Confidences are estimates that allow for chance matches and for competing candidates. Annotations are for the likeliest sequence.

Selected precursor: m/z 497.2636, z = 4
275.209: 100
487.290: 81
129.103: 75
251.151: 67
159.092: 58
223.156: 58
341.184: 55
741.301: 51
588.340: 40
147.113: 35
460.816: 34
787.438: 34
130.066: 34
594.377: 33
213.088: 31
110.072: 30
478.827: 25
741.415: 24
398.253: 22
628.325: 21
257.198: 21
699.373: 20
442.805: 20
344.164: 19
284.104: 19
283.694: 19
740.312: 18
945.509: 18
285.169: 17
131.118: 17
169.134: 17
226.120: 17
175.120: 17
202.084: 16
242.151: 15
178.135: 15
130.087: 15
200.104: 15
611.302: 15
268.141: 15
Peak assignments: 147.113 [y1]; 275.209 [y2]; 487.290 [y4]; 588.340 [y5]; 787.438 [y7]; 945.509 [y9]; 242.151 [b2]; 398.253 [b3]; 594.377 [b5]; 741.415 [b6]; 129.103 [y1-H2O]; 130.087 [y1-NH3]; 257.198 [y2-H2O]; 699.373 [y6-NH3]; 341.184 [PDK internal]; 344.164 [PVM(+15.99) internal]; 159.092 [immonium W]
Likeliest peptide: LQRPVM(+15.99)WNSAAQTPDKK [0.99]
PTMs: oxidation on M6
Molecular formula: C86H140N26O26S
Calculated monoisotopic mass: 1985.0153 Da
Precursor mass error: +5.0 ppm
Matched intensity: 53%
Source protein: Raftlin-2 (RFTN2, Q52LD8)
Location: 397-413
Protein's organism: Homo sapiens
Precursor neutral mass: 1985.025 Da
Order taken from the database: L1-Q2, P4-V5, W7-N8, S9-A10, A11-Q12, P14-D15

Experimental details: Organism: Homo sapiens. Fragmentation | HCD.